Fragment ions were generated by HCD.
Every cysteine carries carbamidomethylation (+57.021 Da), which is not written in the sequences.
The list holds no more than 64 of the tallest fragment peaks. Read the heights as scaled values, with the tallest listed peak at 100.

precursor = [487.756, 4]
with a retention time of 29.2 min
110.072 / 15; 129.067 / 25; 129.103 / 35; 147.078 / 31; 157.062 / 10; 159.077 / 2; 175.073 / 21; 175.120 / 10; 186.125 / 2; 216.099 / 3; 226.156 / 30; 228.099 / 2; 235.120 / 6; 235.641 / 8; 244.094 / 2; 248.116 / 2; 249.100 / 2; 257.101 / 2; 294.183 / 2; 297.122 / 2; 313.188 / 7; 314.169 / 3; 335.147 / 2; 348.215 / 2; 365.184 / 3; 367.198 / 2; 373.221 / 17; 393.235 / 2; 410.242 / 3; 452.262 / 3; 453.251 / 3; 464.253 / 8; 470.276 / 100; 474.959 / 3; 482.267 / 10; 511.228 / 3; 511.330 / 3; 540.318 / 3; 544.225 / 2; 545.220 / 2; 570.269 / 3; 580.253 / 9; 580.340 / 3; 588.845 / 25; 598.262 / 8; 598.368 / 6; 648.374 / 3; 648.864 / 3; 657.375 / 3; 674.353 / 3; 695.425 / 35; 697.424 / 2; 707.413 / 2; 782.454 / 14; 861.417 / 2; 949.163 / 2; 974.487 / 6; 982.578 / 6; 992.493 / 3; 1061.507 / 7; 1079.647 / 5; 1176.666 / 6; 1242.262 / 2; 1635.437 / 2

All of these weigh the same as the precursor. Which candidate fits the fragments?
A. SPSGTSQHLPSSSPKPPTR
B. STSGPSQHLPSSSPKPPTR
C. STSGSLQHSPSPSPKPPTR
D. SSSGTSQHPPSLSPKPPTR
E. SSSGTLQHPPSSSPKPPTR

D, namely SSSGTSQHPPSLSPKPPTR. b and y ions that find a matching peak: 9 for A, 9 for B, 8 for C, 13 for D and 10 for E.

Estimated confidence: 99%
Fragment matches: 110.072 -> imm(H), 147.078 -> a(2), 157.062 -> b(2)-H2O, 159.077 -> GT internal, 175.073 -> b(2), 175.120 -> y(1), 216.099 -> SQ internal, 226.156 -> PK internal, 235.120 -> HP internal, 235.641 -> y(4)++, 244.094 -> b(3)-H2O, 313.188 -> SPK internal, 348.215 -> y(6)++, 373.221 -> y(3), 410.242 -> SPKP internal, 452.262 -> y(4)-H2O, 453.251 -> y(4)-NH3, 470.276 -> y(4), 482.267 -> PPSLS internal, 540.318 -> y(10)++, 588.845 -> y(11)++, 598.368 -> y(5), 648.374 -> y(12)-H2O++, 648.864 -> y(12)-NH3++, 657.375 -> y(12)++, 695.425 -> y(6), 782.454 -> y(7), 982.578 -> y(9)